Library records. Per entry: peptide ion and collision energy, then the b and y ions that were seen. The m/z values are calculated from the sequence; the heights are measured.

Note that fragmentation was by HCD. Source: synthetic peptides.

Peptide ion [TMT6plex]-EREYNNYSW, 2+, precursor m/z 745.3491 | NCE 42
<peaks>
518.256 | 999 b6++
1035.506 | 871 b6
205.097 | 785 y1
461.235 | 685 b5++
921.463 | 642 b5
292.129 | 385 y2
359.213 | 357 b1
807.420 | 200 b4
515.314 | 185 b2
644.357 | 185 b3
1131.485 | 100 y8
404.214 | 86 b4++
599.788 | 86 b7++
643.304 | 57 b8++
</peaks>

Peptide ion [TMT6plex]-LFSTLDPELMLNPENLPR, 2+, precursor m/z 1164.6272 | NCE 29
<peaks>
906.513 | 999 b6
1422.741 | 759 y12
725.394 | 120 y6
791.486 | 100 b5
1537.768 | 100 y13
678.402 | 90 b4
499.299 | 70 y4
1132.609 | 70 b8
272.172 | 60 y2
839.437 | 60 y7
1196.646 | 60 y10
1083.562 | 50 y9
952.521 | 40 y8
1245.693 | 40 b9
1603.860 | 40 b12
1650.852 | 30 y14
1325.688 | 20 y11
1489.817 | 20 b11
175.119 | 10 y1
</peaks>

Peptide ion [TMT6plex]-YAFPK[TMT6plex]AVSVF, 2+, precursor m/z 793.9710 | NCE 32
<peaks>
661.897 | 999 b8++
618.381 | 749 b7++
711.431 | 699 b9++
976.603 | 420 y7
568.847 | 400 b6++
611.339 | 390 b3
464.271 | 300 b2
393.234 | 250 b1
1194.708 | 170 y9
533.328 | 160 b5++
1123.671 | 140 y8
879.550 | 30 y6
1136.687 | 20 b6
1235.755 | 20 b7
265.155 | 10 y2
1065.650 | 10 b5
</peaks>

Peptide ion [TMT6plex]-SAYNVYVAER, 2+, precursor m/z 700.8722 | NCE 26
<peaks>
175.119 | 999 y1
764.414 | 999 b5
927.477 | 500 b6
1026.546 | 500 b7
1226.625 | 500 b9
</peaks>

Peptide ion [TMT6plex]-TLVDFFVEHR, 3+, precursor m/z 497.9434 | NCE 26
<peaks>
658.397 | 999 b4
540.289 | 766 y4
805.466 | 575 b5
441.220 | 506 y3
687.357 | 397 y5
444.302 | 301 b2
312.178 | 260 y2
344.182 | 205 y5++
417.716 | 205 y6++
543.370 | 192 b3
952.534 | 178 b6
270.648 | 123 y4++
175.119 | 96 y1
834.426 | 82 y6
949.453 | 68 y7
475.230 | 55 y7++
156.593 | 41 y2++
331.218 | 41 b1
221.114 | 14 y3++
1051.603 | 14 b7
1180.645 | 14 b8
</peaks>

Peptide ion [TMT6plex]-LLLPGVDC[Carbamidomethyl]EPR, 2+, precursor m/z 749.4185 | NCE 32
<peaks>
569.422 | 999 b3
929.415 | 999 y8
272.172 | 709 y2
456.338 | 649 b2
561.245 | 649 y4
343.254 | 509 b1
937.592 | 350 b7
1226.665 | 310 b9
1155.583 | 300 y10
1042.499 | 280 y9
822.565 | 70 b6
832.362 | 60 y7
175.119 | 50 y1
723.497 | 50 b5
676.272 | 40 y5
1097.623 | 40 b8
465.211 | 20 y8++
1323.718 | 20 b10
401.214 | 10 y3
666.475 | 10 b4
775.340 | 10 y6
</peaks>

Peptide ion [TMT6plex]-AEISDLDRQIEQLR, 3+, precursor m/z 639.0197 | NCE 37
<peaks>
585.833 | 999 y9++
745.393 | 922 b5
471.778 | 653 y7++
175.119 | 538 y1
430.250 | 346 b2
750.399 | 346 b11++
814.428 | 307 b12++
416.262 | 230 y3
545.304 | 230 y4
786.447 | 230 y6
973.504 | 230 b7
543.334 | 192 b3
629.335 | 192 b9++
658.388 | 192 y5
565.306 | 154 b8++
870.970 | 154 b13++
301.207 | 115 b1
630.366 | 115 b4
685.878 | 115 b10++
743.405 | 115 y12++
858.477 | 115 b6
288.203 | 77 y2
807.926 | 77 y13++
529.291 | 38 y8++
686.863 | 38 y11++
</peaks>

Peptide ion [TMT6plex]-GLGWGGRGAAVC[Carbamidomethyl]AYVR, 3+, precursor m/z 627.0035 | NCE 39
<peaks>
175.119 | 999 y1
686.361 | 559 b12++
721.880 | 519 b13++
606.346 | 430 b11++
668.318 | 350 y5
966.483 | 300 y9
803.411 | 250 b14++
457.297 | 240 b3
556.812 | 220 b10++
838.424 | 200 y7
767.387 | 190 y6
643.377 | 180 b4
287.192 | 160 b1
400.276 | 160 b2
508.288 | 150 y4
740.367 | 140 y14++
757.419 | 130 b6
700.398 | 120 b5
852.946 | 120 b15++
274.187 | 100 y2
909.461 | 90 y8
437.251 | 80 y3
618.817 | 80 y12++
521.293 | 60 b9++
796.909 | 60 y15++
485.775 | 40 b8++
711.857 | 30 y13++
561.795 | 20 y10++
590.306 | 20 y11++
</peaks>

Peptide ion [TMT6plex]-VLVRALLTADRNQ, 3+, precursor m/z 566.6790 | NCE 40
<peaks>
641.408 | 999 b10++
704.332 | 609 y6
442.323 | 549 b2
417.220 | 500 y3
349.250 | 420 b4++
817.416 | 360 y7
541.391 | 310 b3
329.239 | 270 b1
603.284 | 270 y5
548.376 | 260 b8++
583.895 | 220 b9++
1001.537 | 210 y9
497.852 | 180 b7++
685.399 | 170 y12++
441.310 | 150 b6++
147.076 | 140 y1
930.500 | 120 y8
532.247 | 90 y4
261.119 | 80 y2
384.768 | 70 b5++
628.857 | 30 y11++
719.459 | 30 b11++
</peaks>

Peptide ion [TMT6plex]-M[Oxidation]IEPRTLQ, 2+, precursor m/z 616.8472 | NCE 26
<peaks>
614.362 | 999 y5
619.332 | 629 b3
543.813 | 140 b7++
856.489 | 100 y7
147.076 | 90 y1
377.206 | 80 b1
743.405 | 50 y6
260.160 | 40 y2
436.747 | 40 b5++
490.290 | 40 b2
487.271 | 30 b6++
</peaks>

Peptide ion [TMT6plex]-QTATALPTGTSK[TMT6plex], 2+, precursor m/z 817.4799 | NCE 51
<peaks>
358.229 | 999 b1
631.361 | 699 b4
530.314 | 669 b3
459.276 | 589 b2
702.398 | 210 b5
376.276 | 180 y1
463.308 | 160 y2
621.377 | 110 y4
819.477 | 100 y6
722.425 | 70 y5
564.355 | 60 y3
815.482 | 30 b6
</peaks>

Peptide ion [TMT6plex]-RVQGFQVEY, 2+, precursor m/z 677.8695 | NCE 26
<peaks>
587.333 | 999 b8++
522.811 | 370 b7++
473.277 | 350 b6++
945.547 | 170 b6
1044.615 | 170 b7
1173.658 | 70 b8
182.081 | 60 y1
817.488 | 50 b5
311.124 | 30 y2
386.271 | 30 b1
410.192 | 30 y3
613.398 | 30 b3
</peaks>